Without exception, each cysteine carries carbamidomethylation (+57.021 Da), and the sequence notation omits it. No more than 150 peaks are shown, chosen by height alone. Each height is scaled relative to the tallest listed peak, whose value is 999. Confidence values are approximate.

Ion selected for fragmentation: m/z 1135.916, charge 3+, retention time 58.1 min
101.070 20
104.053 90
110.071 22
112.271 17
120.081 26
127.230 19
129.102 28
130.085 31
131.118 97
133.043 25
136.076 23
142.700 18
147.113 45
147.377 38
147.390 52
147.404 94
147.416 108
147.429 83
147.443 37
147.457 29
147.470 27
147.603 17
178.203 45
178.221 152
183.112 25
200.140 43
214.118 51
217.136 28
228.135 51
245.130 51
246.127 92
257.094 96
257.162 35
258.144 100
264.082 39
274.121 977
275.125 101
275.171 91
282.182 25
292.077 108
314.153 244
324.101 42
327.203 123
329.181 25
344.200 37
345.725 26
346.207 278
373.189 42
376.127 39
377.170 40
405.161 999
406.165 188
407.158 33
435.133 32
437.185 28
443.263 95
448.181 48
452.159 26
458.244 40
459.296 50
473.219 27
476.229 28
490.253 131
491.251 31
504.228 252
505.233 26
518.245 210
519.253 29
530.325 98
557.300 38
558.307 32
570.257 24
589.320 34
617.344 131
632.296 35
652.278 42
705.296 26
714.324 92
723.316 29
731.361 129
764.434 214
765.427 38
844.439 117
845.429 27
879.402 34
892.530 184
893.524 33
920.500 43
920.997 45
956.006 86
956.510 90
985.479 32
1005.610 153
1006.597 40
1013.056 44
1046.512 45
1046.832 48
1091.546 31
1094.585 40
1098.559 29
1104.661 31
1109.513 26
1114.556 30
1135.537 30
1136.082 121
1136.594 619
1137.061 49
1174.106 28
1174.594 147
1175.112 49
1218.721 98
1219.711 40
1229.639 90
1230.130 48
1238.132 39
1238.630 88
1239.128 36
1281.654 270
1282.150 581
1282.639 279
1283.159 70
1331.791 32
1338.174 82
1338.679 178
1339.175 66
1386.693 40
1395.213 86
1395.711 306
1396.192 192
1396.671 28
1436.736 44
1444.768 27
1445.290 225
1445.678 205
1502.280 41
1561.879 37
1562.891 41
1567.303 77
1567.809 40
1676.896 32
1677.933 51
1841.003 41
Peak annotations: 147.113 y1, 275.171 y2, 346.207 y3, 459.296 y4, 530.325 y5, 617.344 y6, 764.434 y7, 892.530 y8, 1005.610 y9, 1104.661 y10, 1218.721 y11, 1331.791 y12, 1561.879 y14, 1676.896 y15, 920.500 y16++, 956.006 y17++, 1174.106 y20++, 1238.132 y21++, 1281.654 y22++, 1338.174 y23++, 1444.768 y25++, 274.121 b2, 405.161 b3, 518.245 b4, 731.361 b6, 844.439 b7, 1395.213 b23++, 129.102 y1-H2O, 130.085 y1-NH3, 258.144 y2-NH3, 329.181 y3-NH3, 257.162 y5-NH3++, 1229.639 y21-NH3++, 714.324 b6-NH3, 1386.693 b23-NH3++, 246.127 a2, 377.170 a3, 490.253 a4, 200.140 internal NI-CO, 214.118 internal VN, 217.136 internal MI-CO, 228.135 internal NI, 245.130 internal MI, 264.082 internal CM-CO, 292.077 internal CM, 324.101 internal CY, 327.203 internal IVN, 344.200 internal MIV, 376.127 internal SQC, 437.185 internal CYL, 452.159 internal QCY, 458.244 internal MIVN, 504.228 internal CMIV, 101.070 Q immonium, 104.053 M immonium, 120.081 F immonium, 133.043 C(cam) immonium, 136.076 Y immonium, 275.125 b2 iso1, 406.165 b3 iso1, 491.251 a4 iso1, 505.233 internal CMIV iso1, 519.253 b4 iso1, 765.427 y7 iso1, 845.429 b7 iso1, 893.524 y8 iso1, 920.997 y16++ iso1, 956.510 y17++ iso1, 1006.597 y9 iso1, 1219.711 y11 iso1, 1230.130 y21-NH3++ iso1, 1238.630 y21++ iso1, 1239.128 y21++ iso2, 1282.150 y22++ iso1, 1282.639 y22++ iso2, 1283.159 y22++ iso3, 1338.679 y23++ iso1, 1339.175 y23++ iso2, 1562.891 y14 iso1
Candidate sequences: {"ICMIVNISQCYLAYDETLNVLKFSAIAQK": "99%"}
Modifications: only the fixed ones; Calculated monoisotopic mass: 3404.7182 Da; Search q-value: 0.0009; Order taken from the database: I1-C2, V5-N6, C10-L12, E16-T17

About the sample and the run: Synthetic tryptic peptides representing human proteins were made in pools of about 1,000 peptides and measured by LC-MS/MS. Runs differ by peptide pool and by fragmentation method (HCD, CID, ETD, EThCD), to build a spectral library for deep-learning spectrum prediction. Sample conditions: run type: standard; material: synthetic tryptic peptide pool. Which instrument and fragmentation? Orbitrap Fusion ETD and HCD. The sample consists of synthetic peptides.